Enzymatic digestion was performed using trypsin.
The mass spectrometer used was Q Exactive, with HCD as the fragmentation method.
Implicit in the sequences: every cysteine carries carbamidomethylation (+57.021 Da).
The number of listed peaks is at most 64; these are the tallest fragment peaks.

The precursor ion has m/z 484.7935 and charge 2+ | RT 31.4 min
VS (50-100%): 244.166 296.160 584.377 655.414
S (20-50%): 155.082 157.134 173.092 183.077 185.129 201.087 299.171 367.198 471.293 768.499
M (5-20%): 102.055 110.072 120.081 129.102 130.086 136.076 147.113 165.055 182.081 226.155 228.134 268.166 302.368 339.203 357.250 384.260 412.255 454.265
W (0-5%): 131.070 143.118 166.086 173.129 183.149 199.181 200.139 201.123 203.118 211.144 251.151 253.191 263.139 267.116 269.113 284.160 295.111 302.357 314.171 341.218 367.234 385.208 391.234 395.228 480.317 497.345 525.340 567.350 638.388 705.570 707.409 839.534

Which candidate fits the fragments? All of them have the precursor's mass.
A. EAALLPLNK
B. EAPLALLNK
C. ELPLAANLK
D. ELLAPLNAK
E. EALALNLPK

E, i.e. EALALNLPK. b and y ions that find a matching peak: 7 for A, 5 for B, 2 for C, 2 for D and 11 for E.

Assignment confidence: 99%
Ions assigned:
- a1+, 102.055
- y1-H2O+, 129.102
- y1-NH3+, 130.086
- y1+, 147.113
- internal-AL-CO, 157.134
- a2+, 173.092
- b2-H2O+, 183.077
- internal-LP-CO, 183.149
- internal-AL, 185.129
- internal-LN-CO, 200.139
- b2+, 201.087
- internal-LP, 211.144
- y2-H2O+, 226.155
- internal-LN, 228.134
- y2+, 244.166
- b3-H2O+, 296.160
- internal-ALN, 299.171
- b3+, 314.171
- internal-LNL, 341.218
- y3+, 357.250
- b4-H2O+, 367.198
- b4+, 385.208
- internal-LALN, 412.255
- y4-NH3+, 454.265
- y4+, 471.293
- y5-NH3+, 567.350
- y5+, 584.377
- y6-NH3+, 638.388
- y6+, 655.414
- b7-H2O+, 707.409
- y7+, 768.499
- y8+, 839.534